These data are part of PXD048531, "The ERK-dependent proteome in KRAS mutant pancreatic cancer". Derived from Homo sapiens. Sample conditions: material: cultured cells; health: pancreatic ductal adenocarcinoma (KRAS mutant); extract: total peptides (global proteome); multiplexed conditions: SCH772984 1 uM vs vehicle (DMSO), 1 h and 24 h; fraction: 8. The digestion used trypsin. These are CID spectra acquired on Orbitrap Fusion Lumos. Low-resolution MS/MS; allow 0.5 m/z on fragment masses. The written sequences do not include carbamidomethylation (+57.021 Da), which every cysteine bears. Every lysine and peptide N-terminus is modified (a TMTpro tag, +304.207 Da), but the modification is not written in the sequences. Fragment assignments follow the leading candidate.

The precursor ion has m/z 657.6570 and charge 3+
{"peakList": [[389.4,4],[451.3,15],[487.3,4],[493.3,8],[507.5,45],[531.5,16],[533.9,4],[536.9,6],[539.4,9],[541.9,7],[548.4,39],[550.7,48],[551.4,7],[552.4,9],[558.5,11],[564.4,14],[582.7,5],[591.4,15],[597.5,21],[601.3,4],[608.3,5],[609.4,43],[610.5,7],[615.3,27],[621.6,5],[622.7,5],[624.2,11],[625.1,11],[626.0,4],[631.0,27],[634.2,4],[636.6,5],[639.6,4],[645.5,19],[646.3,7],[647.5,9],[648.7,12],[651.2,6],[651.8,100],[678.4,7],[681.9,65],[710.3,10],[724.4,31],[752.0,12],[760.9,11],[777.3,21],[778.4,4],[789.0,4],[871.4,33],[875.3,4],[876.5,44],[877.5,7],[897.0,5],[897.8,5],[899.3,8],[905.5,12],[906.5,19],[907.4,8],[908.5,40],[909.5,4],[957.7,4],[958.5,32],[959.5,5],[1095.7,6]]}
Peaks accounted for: y1 (451.3); y2 (552.4); y3 (609.4); y4 (724.4); y5 (871.4); y8^2 (601.3); b7^2 (550.7); b8^2 (624.2); b9^2 (681.9); b11^2 (760.9); y3-18 (591.4); b8-18^2 (615.3); b11-18^2 (752.0); y10^2 or b10^2 (710.3); parent-18^3 (651.8); y3 iso1 (610.5)
Peptide: CSSMAVCFDGTK (98%)
Modifications: only the fixed ones; Chemical formula: C70[13C]14H137N17[15N]4O26S3; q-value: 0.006; Source protein: Zinc finger protein Rlf (RLF, Q13129); Position in protein: 942-953; Organism: Homo sapiens; Stretches of unproven order: C1-M4, A5-C7